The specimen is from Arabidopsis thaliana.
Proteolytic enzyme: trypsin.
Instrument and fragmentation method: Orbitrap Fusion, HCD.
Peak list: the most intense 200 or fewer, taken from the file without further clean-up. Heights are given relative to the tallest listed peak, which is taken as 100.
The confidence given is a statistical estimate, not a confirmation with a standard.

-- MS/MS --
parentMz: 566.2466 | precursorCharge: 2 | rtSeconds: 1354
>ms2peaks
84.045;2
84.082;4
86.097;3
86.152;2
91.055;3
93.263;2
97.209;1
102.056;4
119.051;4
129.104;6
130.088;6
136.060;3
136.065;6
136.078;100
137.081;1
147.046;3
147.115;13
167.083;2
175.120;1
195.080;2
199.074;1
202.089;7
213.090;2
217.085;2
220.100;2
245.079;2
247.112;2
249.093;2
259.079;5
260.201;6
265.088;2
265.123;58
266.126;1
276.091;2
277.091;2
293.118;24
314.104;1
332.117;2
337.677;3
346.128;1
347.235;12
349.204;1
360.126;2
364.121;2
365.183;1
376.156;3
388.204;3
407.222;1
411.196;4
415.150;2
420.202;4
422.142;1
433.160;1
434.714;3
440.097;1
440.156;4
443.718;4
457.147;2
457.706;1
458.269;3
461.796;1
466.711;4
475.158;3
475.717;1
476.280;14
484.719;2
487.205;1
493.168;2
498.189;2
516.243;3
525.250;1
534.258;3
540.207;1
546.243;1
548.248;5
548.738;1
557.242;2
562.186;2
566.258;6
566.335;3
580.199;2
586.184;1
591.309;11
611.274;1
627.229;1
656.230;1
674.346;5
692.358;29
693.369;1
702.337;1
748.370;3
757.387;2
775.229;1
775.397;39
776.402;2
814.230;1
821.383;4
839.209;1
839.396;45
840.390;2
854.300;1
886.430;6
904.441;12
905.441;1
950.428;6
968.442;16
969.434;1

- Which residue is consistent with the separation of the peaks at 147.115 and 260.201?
  The spacing of 113.086 matches leucine or isoleucine (L/I), whose residue mass is 113.084.

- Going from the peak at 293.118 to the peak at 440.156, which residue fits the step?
  For a gap of 147.038, the match is methionine (M) with oxidation, with residue mass 147.035.

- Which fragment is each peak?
  136.078 imm Y, 265.123 a2, 839.396 y7, 775.397 y7-CH4SO, 692.358 y6, 293.118 b2, 968.442 y8, 476.280 y4, 147.115 y1, 904.441 y8-CH4SO, 347.235 y3, 591.309 y5, 130.088 y1-NH3, 566.258 precursor++, 950.428 y8-H2O, 129.104 y1-H2O, 260.201 y2, 674.346 y6-H2O, 259.079 int EM[+15.9949]-H2O, 102.056 imm E, 821.383 y7-H2O, 84.082 imm K-NH3, 420.202 y7++, 440.156 b3, 411.196 y7-H2O++, 458.269 y4-H2O, 388.204 y7-CH4SO++, 86.097 imm L/I, 337.677 y6-H2O++, 376.156 b3-CH4SO, 534.258 precursor-CH4SO++, 776.402 y7-CH4SO isotope, 493.168 int EM[+15.9949]TD, 277.091 int EM[+15.9949], 364.121 int M[+15.9949]TD, 249.093 int M[+15.9949]T, 84.045 imm E-H2O, 484.719 y8++, 332.117 int DES, 245.079 int DE, 217.085 int TD, 346.128 int TDE, 137.081 imm Y isotope, 656.230 b5, 433.160 int TDES, 475.717 y8-H2O++, 854.300 b7-H2O, 314.104 int DES-H2O, 422.142 b3-H2O, 266.126 a2 isotope, 905.441 y8-CH4SO isotope, 199.074 int TD-H2O

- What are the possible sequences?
  YEM[+15.9949]TDESLK
Estimated confidence: very strong, 99%